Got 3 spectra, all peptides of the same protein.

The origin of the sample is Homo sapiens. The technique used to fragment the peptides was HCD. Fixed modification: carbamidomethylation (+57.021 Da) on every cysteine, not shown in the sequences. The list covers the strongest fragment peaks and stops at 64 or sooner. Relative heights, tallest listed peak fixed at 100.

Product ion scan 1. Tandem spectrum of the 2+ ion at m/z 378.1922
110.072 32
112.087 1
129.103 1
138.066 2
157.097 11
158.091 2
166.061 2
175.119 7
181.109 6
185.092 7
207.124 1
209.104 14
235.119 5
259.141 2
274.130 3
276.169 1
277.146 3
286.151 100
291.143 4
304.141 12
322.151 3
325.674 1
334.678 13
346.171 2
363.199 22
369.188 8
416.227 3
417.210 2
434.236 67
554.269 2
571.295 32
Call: SPHASTR
Certainty: very high, 99%
Fragment assignments: 110.072: imm. H; 112.087: imm. R-NH3; 157.097: a2; 158.091: y1-NH3; 175.119: y1; 181.109: HA-CO internal; 185.092: b2; 207.124: PH-CO internal; 209.104: HA internal; 235.119: PH internal; 259.141: y2-NH3; 276.169: y2; 277.146: y5-H2O++; 286.151: y5++; 304.141: b3-H2O; 322.151: b3; 325.674: y6-H2O++; 334.678: y6++; 346.171: y3-NH3; 363.199: y3; 369.188: parent-H2O++; 416.227: y4-H2O; 417.210: y4-NH3; 434.236: y4; 554.269: y5-NH3; 571.295: y5

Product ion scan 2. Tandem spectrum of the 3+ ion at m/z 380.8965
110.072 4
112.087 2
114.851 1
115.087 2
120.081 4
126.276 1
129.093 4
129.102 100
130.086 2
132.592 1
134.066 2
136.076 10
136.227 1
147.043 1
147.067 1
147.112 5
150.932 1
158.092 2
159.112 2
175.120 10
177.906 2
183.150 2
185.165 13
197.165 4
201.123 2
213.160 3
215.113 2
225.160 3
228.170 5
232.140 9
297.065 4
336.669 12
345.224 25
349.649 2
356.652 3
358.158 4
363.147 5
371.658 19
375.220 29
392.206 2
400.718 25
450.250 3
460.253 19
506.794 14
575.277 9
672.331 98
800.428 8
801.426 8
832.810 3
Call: KLVKPDDIGR
Certainty: very high, 99%
Fragment assignments: 112.087: imm. R-NH3; 158.092: y1-NH3; 175.120: y1; 185.165: LV-CO internal; 213.160: LV internal; 215.113: y2-NH3; 225.160: b2-NH3; 228.170: VK internal; 232.140: y2; 336.669: y6++; 345.224: y3; 375.220: parent-NH3+++; 392.206: y7-NH3++; 400.718: y7++; 450.250: y8++; 460.253: y4; 506.794: y9++; 575.277: y5; 672.331: y6; 800.428: y7; 801.426: y7 isotope

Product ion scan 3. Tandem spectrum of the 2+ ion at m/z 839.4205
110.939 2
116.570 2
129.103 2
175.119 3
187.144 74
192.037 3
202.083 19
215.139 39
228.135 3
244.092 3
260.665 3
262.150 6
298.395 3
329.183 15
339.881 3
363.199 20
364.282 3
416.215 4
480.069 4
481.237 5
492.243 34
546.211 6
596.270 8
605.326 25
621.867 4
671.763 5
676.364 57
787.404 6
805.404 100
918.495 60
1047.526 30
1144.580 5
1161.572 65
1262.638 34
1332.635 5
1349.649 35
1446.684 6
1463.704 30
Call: TLNSTNEIEALETSR
Certainty: very high, 99%
Fragment assignments: 175.119: y1; 187.144: a2; 202.083: NS internal; 215.139: b2; 228.135: LN internal; 244.092: NE internal; 262.150: y2; 329.183: b3; 363.199: y3; 416.215: b4; 492.243: y4; 605.326: y5; 676.364: y6; 787.404: y7-H2O; 805.404: y7; 918.495: y8; 1047.526: y9; 1161.572: y10; 1262.638: y11; 1332.635: y12-NH3; 1349.649: y12; 1446.684: y13-NH3; 1463.704: y13

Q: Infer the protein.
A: F-box only protein 5 (FBXO5, Q9UKT4).

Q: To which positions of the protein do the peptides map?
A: KLVKPDDIGR (61-70), TLNSTNEIEALETSR (126-140), SPHASTR (310-316).

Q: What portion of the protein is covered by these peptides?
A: 7% (32 of 447 residues).